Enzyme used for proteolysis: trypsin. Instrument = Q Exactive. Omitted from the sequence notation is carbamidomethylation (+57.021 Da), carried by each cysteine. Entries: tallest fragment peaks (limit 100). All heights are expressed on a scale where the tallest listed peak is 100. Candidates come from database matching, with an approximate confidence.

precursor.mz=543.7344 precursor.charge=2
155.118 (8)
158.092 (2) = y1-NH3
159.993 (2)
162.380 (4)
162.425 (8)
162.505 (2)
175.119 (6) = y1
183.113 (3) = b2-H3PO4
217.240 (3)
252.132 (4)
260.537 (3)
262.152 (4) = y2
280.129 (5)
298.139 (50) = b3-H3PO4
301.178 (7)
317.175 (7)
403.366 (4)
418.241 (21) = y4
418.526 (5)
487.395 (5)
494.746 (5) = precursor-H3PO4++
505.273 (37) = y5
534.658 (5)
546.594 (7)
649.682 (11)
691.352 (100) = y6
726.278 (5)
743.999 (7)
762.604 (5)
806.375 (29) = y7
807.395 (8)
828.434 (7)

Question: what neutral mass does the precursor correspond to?
Multiplying (m/z − 1.00728) by 2 gives a neutral mass of 1085.454 Da.

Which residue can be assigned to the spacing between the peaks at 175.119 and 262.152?
The separation is 87.033, consistent with serine (S) at residue mass 87.032.

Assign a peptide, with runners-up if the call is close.
S(+79.97)LDWSGVSR (0.99)

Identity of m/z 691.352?
The ion observed at m/z 691.352 is y6. It represents the last 6 residues (WSGVSR), charge 1+.

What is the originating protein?
Uncharacterized protein LOC113091083 (LOC113091083, A0A6P6NUM1, Carassius auratus), residues 501 to 509.

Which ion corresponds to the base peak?
The peak at m/z 691.352 comes from y6, that is, the last 6 residues (WSGVSR), charge 1+.

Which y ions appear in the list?
y1, y2, y4, y5, y6 and y7.